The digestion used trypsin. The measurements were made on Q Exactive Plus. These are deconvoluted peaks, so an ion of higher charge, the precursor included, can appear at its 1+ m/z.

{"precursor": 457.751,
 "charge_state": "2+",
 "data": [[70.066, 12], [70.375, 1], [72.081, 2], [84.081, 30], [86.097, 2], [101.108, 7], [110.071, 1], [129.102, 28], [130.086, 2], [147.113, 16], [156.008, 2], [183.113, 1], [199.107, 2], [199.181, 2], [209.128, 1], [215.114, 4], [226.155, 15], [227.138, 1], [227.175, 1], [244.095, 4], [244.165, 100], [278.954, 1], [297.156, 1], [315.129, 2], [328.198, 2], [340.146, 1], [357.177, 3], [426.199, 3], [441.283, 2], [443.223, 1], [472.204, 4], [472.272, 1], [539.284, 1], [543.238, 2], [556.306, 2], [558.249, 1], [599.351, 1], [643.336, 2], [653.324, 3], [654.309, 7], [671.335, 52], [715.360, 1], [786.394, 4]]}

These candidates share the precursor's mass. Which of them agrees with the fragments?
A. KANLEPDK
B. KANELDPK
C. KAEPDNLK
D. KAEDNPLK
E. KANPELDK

B, i.e. KANELDPK.

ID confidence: near certain, 99%
Peak annotations: {"immonium P": 70.066, "immonium K-17": 84.081, "immonium L/I": 86.097, "a1": 101.108, "y1-18": 129.102, "y1-17": 130.086, "y1": 147.113, "b2-17": 183.113, "y2-18": 226.155, "y2-17": 227.138, "y2": 244.165, "b3-17": 297.156, "int. ANE": 315.129, "int. NEL": 357.177, "b4-17": 426.199, "b4": 443.223, "int. NELD": 472.204, "y4": 472.272, "b5-17": 539.284, "b5": 556.306, "a6": 643.336, "b6-18": 653.324, "b6-17": 654.309, "b6": 671.335, "y6": 715.360, "y7": 786.394}